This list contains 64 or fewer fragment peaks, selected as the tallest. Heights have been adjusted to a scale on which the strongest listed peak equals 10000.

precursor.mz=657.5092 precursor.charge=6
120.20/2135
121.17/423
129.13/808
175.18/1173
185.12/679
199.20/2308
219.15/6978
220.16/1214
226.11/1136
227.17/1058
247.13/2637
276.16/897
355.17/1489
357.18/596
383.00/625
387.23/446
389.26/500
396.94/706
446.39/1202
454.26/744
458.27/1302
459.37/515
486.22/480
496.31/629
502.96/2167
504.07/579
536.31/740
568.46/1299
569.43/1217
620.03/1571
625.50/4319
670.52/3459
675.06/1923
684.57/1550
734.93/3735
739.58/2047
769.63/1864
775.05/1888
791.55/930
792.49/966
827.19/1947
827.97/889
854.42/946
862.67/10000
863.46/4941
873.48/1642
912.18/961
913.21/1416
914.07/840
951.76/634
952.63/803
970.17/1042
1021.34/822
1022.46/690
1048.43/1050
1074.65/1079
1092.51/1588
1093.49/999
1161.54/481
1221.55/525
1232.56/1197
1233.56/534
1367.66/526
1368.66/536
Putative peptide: LHK[+42.0106]AHYVLMNVEAPQEVIDELETTFRFNDAVIR [75%]; [+42.0106]-LHKAHYVLMNVEAPQEVIDELETTFRFNDAVIR [5%]; other [20%]
Measured neutral mass: 3939.012 Da
Marked peaks (first sequence): 120.20 Imm-F, 175.18 y1, 247.13 b4 2+, 387.23 y3, 396.94 b6 2+, 446.39 b7 2+, 458.27 y4, 459.37 y4 isotope, 502.96 b8 2+, 568.46 b9 2+, 620.03 y10 2+, 625.50 b10 2+, 670.52 y11 2+, 675.06 b11 2+, 734.93 y12 2+, 739.58 b12 2+, 775.05 b13 2+, 791.55 y13 2+, 792.49 b6, 873.48 b7-H2O, 970.17 y16 2+, 1232.56 b10-NH3 or y21 2+

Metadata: Digest: trypsin. Mass spectrometer: Orbitrap Fusion. Fragmentation method: HCD. Expect fragment mass errors of up to 0.5 m/z.